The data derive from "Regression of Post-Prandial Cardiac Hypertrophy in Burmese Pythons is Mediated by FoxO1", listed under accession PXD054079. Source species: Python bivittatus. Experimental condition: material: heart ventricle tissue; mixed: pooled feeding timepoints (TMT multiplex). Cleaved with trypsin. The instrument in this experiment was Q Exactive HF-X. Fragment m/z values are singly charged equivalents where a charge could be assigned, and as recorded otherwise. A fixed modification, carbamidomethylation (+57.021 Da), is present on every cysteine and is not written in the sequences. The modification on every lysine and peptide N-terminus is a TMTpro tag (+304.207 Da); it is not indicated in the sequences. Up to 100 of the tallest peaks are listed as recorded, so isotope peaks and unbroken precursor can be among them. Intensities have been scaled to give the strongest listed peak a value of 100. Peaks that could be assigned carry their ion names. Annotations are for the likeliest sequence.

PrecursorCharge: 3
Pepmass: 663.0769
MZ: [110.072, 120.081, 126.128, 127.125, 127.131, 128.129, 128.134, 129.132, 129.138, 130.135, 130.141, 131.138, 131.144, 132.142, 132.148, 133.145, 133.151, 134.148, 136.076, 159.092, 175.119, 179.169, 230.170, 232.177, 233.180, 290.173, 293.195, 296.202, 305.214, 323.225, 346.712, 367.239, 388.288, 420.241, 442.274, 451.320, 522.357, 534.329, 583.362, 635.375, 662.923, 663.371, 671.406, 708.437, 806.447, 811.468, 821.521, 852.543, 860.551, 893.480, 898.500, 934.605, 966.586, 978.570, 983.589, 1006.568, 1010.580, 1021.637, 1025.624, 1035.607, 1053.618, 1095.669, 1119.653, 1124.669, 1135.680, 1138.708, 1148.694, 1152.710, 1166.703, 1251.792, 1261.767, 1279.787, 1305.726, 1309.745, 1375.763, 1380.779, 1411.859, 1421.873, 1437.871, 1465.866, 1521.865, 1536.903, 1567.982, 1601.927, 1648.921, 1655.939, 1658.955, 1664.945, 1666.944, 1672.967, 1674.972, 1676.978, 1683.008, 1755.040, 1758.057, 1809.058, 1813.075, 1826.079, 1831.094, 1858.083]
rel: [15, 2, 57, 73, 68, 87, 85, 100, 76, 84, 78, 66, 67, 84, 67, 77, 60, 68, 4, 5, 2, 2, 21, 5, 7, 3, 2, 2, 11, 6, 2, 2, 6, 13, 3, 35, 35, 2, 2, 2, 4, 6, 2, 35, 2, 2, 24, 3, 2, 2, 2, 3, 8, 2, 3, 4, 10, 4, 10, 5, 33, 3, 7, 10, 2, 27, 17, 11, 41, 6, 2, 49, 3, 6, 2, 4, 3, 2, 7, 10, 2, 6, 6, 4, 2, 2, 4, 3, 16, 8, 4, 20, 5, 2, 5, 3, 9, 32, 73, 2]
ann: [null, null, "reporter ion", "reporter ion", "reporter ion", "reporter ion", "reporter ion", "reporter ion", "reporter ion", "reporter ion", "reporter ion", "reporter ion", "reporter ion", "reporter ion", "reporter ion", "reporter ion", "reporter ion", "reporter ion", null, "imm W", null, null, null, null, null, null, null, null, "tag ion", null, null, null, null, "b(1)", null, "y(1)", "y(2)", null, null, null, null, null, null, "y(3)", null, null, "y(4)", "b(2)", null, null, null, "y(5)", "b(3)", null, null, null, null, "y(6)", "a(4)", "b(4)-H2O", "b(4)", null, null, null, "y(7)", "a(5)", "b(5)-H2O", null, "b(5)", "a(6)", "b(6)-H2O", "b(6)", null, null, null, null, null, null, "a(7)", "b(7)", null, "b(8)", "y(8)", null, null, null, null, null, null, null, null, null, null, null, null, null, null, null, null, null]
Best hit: DKNSILWAK [0.99]
Molecular formula: C73[13C]21H154N16[15N]6O23; Mass error: +0.2 ppm; Cleavages seen: 8 of 8; Protein: Titin (TTN, A0A9F5I8Y1); Residues: 23838-23846; Organism: Python bivittatus; Neutral mass: 1986.209 Da